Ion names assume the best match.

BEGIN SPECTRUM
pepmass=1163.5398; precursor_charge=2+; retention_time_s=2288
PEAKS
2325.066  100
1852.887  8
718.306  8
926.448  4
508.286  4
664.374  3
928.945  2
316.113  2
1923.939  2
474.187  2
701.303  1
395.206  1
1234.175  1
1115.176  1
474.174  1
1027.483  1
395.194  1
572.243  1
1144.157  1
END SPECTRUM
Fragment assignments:
m/z 395.206: y3 +GYR
m/z 508.286: y4 +I
m/z 664.374: y6 +GV
m/z 1852.887: y18
m/z 1923.939: y19 +A
m/z 474.187: b5
m/z 718.306: b7 +PF
Candidate: GTDEAPFPAEGM[+15.9949]SGGEIGVIGYR (confidence 90%)
Mods: oxidation on M12
Chemical formula: C100H152N26O36S
Intensity explained: 19%
Bond coverage: 6 of 22
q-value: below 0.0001
Observed mass: 2325.065 Da
Stretches of unproven order: G1-E4, P6-F7, P8-I17, G18-V19, G21-R23

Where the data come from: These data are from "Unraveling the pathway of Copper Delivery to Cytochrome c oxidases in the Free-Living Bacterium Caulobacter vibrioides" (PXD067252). Organism: Caulobacter vibrioides NA1000. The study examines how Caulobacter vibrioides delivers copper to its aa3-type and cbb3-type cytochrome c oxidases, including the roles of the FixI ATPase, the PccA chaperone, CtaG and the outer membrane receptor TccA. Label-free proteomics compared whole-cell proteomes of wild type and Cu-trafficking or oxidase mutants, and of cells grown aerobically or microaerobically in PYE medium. Conditions of this sample: strain: NA1000; material: whole cells. The peptides come from proteins digested with trypsin. What were the spectra measured on? timsTOF Pro.